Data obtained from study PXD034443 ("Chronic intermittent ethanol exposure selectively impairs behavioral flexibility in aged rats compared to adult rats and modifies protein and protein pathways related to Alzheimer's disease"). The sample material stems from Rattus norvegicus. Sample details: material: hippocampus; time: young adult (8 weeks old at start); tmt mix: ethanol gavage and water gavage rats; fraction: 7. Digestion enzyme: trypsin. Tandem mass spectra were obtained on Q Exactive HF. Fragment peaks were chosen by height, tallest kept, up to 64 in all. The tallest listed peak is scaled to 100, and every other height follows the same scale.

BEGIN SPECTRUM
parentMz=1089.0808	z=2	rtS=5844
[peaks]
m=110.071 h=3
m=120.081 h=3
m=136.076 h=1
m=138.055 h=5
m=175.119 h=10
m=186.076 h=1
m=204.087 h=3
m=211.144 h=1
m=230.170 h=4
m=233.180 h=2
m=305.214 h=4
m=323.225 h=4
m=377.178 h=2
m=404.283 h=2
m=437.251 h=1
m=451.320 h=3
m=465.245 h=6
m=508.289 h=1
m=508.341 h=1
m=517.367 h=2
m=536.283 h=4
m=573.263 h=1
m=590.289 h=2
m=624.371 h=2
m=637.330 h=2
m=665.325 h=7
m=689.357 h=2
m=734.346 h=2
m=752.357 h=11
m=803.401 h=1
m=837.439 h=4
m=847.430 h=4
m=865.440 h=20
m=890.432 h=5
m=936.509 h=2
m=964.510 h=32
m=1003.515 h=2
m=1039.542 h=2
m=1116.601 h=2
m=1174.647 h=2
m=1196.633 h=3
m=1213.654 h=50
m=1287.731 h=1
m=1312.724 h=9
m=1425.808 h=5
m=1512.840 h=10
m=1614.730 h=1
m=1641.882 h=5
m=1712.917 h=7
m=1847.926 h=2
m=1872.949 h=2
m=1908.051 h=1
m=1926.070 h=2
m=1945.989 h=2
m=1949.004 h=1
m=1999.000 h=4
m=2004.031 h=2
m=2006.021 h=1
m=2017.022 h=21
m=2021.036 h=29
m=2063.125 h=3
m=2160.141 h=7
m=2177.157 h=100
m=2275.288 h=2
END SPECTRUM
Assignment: (tmtpro)-C(cam)AESLVPLLSNVNVSDR
P(correct): 0.99
Modifications: a TMTpro tag on the N-terminus and carbamidomethylation on C1; Formula: C86[13C]7H158N24[15N]2O31S; Calculated mass: 2176.1483 Da; Precursor error: -0.6 ppm; Explained intensity: 72%; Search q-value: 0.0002; Observed mass: 2176.147 Da
Explained peaks: 175.12 -> y1 +R, 377.18 -> y3 +SD, 590.29 -> y5 +NV, 689.36 -> y6 +V, 803.40 -> y7 +N, 890.43 -> y8 +S, 1003.52 -> y9 +L, 1116.60 -> y10 +L, 1213.65 -> y11 +P, 1312.72 -> y12 +V, 1425.81 -> y13 +L, 1512.84 -> y14 +S, 1641.88 -> y15 +E, 1712.92 -> y16 +A, 465.25 -> b1 +(tmtpro)-C(cam), 536.28 -> b2 +A, 665.33 -> b3 +E, 752.36 -> b4 +S, 865.44 -> b5 +L, 964.51 -> b6 +V, 1174.65 -> b8 +PL, 1287.73 -> b9 +L, 573.26 -> y5-NH3, 1196.63 -> y11-NH3, 734.35 -> b4-H2O, 847.43 -> b5-H2O, 437.25 -> a1, 508.29 -> a2, 637.33 -> a3, 936.51 -> a6, 2177.16 -> parent, 211.14 -> internal-PL, 624.37 -> internal-PLLSNV, 305.21 -> tag ion